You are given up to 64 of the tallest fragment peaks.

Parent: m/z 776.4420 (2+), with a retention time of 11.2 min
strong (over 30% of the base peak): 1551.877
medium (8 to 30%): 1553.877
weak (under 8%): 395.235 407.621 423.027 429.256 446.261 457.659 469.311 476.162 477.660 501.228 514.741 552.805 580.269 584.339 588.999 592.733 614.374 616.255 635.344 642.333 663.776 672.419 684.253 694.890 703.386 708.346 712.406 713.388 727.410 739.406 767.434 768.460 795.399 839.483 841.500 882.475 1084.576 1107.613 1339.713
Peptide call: VLAGKDEPAPKPTTK [highly likely]
Modifications: none | Theoretical neutral mass: 1550.8668 Da | Mass error: +1.7 ppm | Bonds covered: 6 of 14 | Order not shown by the fragments: V1-L2, A3-K5, P8-K11, P12-T14
Marked peaks: 1551.877 -> prec, 1339.713 -> y13, 446.261 -> y4, 839.483 -> y8, 767.434 -> prec-18(2+), 713.388 -> b7, 584.339 -> b6, 469.311 -> b5, 703.386 -> b14(2+)

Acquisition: The sample derives from Brucella abortus. Sample conditions: material: cell lysate; extract: Strep-tag affinity pull-down of MpcA (MagStrep XT beads). Protease: trypsin. MS/MS acquired on timsTOF Pro.